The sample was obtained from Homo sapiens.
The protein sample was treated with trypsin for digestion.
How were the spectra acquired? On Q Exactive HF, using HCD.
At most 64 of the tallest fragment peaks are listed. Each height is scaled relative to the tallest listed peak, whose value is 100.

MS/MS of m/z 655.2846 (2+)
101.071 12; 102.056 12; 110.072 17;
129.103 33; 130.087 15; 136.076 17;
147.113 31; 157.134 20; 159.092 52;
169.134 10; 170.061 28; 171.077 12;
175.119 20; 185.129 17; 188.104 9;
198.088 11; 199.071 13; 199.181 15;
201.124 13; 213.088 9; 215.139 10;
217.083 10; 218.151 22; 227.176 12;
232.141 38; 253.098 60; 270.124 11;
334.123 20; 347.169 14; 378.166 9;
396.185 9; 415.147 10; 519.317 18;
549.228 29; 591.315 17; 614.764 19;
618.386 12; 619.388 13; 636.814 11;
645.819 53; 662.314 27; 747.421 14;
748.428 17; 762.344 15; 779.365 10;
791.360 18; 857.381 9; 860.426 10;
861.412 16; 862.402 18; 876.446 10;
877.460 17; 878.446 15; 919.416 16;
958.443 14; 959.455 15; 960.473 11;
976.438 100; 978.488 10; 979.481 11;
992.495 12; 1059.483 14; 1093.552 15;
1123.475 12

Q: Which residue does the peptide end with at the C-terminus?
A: Arginine, symbol R.

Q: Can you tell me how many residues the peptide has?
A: Peptide length = 12 residues.

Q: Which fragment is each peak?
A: 175.119 [y1 +R], 232.141 [y2 +G], 347.169 [y3 +D], 549.228 [y5 +SD], 662.314 [y6 +L], 791.360 [y7 +E], 396.185 [y7++], 862.402 [y8 +A], 919.416 [y9 +G], 976.438 [y10 +G], 1123.475 [y11 +M[Oxidation]], 334.123 [b2 +WM[Oxidation]], 270.124 [b2-CH4SO], 102.056 [imm. E], 159.092 [imm. W]

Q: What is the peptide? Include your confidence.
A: WM[Oxidation]GGAELSDDGR
Reliability: confident, 99%

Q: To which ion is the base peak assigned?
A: m/z 976.438 is labelled y10, which refers to the last 10 residues (GGAELSDDGR), charge 1+.

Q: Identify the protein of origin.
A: Prolyl endopeptidase (PREP, P48147), residues 234 to 245.

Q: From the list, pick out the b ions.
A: b2.

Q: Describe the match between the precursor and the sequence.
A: That is an error of +10.8 ppm, since the calculated m/z is 655.2775.